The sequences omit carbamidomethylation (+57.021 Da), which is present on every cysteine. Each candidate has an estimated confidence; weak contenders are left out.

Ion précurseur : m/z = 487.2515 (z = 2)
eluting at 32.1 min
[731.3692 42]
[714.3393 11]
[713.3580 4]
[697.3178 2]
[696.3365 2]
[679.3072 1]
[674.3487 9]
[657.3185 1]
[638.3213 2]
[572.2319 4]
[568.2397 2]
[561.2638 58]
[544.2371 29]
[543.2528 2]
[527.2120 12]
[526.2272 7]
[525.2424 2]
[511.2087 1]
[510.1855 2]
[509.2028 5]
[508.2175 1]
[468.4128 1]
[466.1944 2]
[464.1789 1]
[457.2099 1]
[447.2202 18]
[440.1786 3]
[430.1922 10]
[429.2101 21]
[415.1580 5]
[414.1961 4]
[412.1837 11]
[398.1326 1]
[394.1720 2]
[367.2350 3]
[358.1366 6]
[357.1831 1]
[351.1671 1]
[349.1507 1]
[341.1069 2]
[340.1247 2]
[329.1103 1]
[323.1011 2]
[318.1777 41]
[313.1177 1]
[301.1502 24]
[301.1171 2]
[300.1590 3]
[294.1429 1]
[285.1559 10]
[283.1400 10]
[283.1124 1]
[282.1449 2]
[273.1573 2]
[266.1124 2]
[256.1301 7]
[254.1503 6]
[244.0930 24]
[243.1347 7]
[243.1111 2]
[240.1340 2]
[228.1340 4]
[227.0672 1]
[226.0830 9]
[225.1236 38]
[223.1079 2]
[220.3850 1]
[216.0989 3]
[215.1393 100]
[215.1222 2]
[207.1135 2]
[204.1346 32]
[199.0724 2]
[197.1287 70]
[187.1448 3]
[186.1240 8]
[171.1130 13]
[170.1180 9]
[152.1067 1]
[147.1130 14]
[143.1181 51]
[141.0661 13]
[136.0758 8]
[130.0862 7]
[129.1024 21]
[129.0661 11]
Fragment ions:
215.1393: a2
561.2638: y5
143.1181: LG-CO internal
731.3692: y7
318.1777: y3
225.1236: b2-H2O
204.1346: y2
544.2371: y5-NH3
301.1502: y3-NH3
244.0930: NE internal
429.2101: y4-H2O
129.1024: y1-H2O
447.2202: y4
147.1130: y1
171.1130: LG internal
714.3393: y7-NH3
285.1559: GLN internal
430.1922: y4-NH3
226.0830: NE-H2O internal
674.3487: y6
186.1240: y2-H2O
130.0862: y1-NH3
243.1347: b2
358.1366: NEN internal
415.1580: NENG internal
414.1961: GLNE internal
713.3580: y7-H2O
228.1340: LN internal
216.0989: NE-CO internal
300.1590: b3
301.1171: ENG internal
282.1449: b3-H2O
543.2528: y5-H2O
340.1247: NEN-H2O internal
638.3213: b6-H2O
657.3185: y6-NH3
357.1831: y7-H2O²⁺
Best candidate: ELGLNENGK (0.99)
Modified residues: none; Chemical formula: C40H68N12O16; Calculated monoisotopic mass: 972.4876 Da; Mass error: +0.8 ppm; Matched intensity: 73%; Backbone bonds with an ion: 7 of 8; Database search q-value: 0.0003; Protein: Lipoprotein (TDE_0186, Q73RA5); Protein's organism: Treponema denticola; Residues whose order the peaks leave open: E1-L2

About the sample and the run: Species: Treponema denticola ATCC 35405. The sample: strain: ATCC 35405. Protein cleavage by trypsin. Note that the data were acquired on Q Exactive with HCD fragmentation.